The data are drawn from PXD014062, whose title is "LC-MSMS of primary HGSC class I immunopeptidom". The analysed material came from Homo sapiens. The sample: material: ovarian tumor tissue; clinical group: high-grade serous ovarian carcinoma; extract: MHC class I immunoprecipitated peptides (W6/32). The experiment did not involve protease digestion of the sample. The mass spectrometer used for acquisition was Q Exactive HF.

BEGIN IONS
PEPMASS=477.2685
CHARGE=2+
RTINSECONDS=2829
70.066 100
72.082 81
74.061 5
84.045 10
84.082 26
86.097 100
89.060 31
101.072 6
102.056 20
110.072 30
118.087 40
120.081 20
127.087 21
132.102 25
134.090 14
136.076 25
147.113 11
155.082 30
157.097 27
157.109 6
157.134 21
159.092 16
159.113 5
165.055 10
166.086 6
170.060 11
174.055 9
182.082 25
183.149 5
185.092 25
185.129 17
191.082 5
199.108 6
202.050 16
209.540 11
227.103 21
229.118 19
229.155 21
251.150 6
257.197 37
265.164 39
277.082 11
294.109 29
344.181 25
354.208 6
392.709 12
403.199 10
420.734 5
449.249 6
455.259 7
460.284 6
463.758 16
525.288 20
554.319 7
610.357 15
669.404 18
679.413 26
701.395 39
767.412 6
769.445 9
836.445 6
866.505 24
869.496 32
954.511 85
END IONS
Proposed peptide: SPSKPLPEV 99%
PTMs: none | Elemental formula: C43H72N10O14 | Bond coverage: 6 of 8 | Protein: Lupus La protein (SSB, P05455) | Taxon: Homo sapiens | Measured neutral mass: 952.522 Da
Interpreted peaks:
86.097: Imm-L/I
70.066: Imm-P
72.082: Imm-V
118.087: y1+
157.097: a2+
84.082: Imm-K-NH3
185.092: b2+
344.181: y3+
866.505: y8+
102.056: Imm-E
229.118: y2-H2O+
610.357: b6+
84.045: Imm-E-H2O
769.445: y7+
554.319: y5+
836.445: b8+
354.208: b7++